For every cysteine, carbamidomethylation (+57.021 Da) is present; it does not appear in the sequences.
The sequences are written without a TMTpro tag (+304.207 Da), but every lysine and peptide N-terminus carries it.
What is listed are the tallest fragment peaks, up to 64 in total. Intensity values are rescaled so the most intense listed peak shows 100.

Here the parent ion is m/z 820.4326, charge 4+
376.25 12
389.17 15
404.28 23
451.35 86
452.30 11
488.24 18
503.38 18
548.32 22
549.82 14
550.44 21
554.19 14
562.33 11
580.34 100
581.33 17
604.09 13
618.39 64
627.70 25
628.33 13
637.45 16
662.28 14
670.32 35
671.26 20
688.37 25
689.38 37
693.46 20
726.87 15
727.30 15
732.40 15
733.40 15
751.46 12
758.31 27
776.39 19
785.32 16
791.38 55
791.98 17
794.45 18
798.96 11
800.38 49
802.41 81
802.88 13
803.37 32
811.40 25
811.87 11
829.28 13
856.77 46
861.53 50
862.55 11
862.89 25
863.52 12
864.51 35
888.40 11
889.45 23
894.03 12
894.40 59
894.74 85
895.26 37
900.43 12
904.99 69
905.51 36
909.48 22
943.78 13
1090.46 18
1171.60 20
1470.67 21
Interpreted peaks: y(1) +K at 451.35; y(2) +E at 580.34; y(3) +L at 693.46; y(4) +T at 794.45; y(8) 2+ at 791.98; y(9) 2+ +E at 856.77; y(10) 2+ +P at 904.99; y(10) 3+ at 604.09; b(5) at 909.48; b(10) at 1470.67; y(2)-H2O at 562.33; b(3)-H2O at 618.39; b(10)-H2O 2+ at 726.87; y(1) 13C at 452.30; y(2) 13C at 581.33
Top candidate: TTECISEESEPEDQKLTLEK
Estimated confidence: 0.90
Modified residues: only the fixed ones
Precursor mass error: -1.3 ppm
Explained intensity: 30%
Backbone bonds with an ion: 8 of 19
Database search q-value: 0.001
Organism: Homo sapiens

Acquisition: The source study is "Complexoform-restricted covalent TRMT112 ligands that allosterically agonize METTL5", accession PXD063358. The sample comes from Homo sapiens. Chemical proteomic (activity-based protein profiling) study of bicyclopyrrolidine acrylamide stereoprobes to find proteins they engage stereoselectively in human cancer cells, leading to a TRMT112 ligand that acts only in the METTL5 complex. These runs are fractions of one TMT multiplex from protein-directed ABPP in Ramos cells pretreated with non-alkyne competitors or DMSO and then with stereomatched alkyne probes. Sample details: strain: Ramos; material: cells; extract: streptavidin enrichment of probe-labelled proteins (protein-directed ABPP); method: TMT multiplex, MS3, Orbitrap; multiplexed conditions: DMSO or competitors FWG-1A, FWG-1B, FWG-2A, FWG-2B (50 µM, 3 h) followed by alkyne probes FWG-3A, FWG-3B, FWG-4A, FWG-4B (10 µM, 1 h); fraction: 05. Digestion protease: trypsin. Ions fragmented via CID. The fragment scans are low resolution (about ±0.5 m/z).